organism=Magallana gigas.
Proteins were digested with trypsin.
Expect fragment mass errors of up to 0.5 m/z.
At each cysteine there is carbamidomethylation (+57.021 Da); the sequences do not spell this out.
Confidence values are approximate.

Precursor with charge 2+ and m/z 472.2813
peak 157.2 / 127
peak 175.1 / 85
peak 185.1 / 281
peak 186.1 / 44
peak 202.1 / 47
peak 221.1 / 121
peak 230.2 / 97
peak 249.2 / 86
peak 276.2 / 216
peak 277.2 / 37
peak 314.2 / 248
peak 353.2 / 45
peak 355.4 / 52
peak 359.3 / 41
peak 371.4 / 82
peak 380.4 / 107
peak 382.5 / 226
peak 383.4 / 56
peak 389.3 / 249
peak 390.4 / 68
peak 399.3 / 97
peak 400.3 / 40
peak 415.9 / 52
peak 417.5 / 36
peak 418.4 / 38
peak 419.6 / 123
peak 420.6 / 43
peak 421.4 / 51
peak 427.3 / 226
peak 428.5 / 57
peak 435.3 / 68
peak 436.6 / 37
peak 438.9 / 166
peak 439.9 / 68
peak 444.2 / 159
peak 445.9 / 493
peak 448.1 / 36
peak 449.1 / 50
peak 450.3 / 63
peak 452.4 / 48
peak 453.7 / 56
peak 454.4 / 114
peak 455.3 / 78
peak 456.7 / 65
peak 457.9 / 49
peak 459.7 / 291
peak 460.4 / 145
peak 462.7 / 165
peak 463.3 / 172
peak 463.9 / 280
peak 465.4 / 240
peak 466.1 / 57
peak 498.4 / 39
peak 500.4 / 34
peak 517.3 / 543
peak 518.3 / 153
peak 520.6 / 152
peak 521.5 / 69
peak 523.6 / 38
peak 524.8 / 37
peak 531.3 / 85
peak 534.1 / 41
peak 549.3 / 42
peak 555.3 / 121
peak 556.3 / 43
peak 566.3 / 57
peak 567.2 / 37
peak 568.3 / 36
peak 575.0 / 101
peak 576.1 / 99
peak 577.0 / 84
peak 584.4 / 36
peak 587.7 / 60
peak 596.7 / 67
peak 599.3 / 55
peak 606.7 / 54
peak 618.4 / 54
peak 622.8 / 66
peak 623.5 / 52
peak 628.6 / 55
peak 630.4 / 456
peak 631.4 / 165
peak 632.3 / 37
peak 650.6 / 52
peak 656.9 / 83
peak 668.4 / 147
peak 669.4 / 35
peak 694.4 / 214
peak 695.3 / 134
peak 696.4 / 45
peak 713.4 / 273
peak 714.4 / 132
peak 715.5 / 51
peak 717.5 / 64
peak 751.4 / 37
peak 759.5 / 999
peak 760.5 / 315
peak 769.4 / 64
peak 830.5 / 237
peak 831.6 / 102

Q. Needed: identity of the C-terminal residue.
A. That is arginine (R).

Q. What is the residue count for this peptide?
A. 8 residues long.

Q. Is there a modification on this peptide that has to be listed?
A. The answer is no.

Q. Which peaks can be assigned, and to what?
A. 175.1 is y1 +R; 276.2 is y2 +T; 389.3 is y3 +L; 517.3 is y4 +Q; 630.4 is y5 +I; 759.5 is y6 +E; 380.4 is y6^2; 830.5 is y7 +A; 185.1 is b2 +IA; 314.2 is b3 +E; 427.3 is b4 +I; 555.3 is b5 +Q; 668.4 is b6 +L; 769.4 is b7 +T; 751.4 is b7-H2O; 399.3 is a4; 157.2 is a2 or y1-H2O; 463.3 is precursor-H2O^2; 390.4 is y3 isotope; 428.5 is b4 isotope; 518.3 is y4 isotope; 556.3 is b5 isotope; 631.4 is y5 isotope; 669.4 is b6 isotope; 760.5 is y6 isotope; 831.6 is y7 isotope

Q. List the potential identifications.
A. IAEIQLTR - 0.99

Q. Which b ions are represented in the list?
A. b2, b3, b4, b5, b6 and b7.

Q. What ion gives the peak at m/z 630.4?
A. m/z 630.4: y5, the last 5 residues (IQLTR), charge 1+.

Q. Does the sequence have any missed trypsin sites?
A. No, none.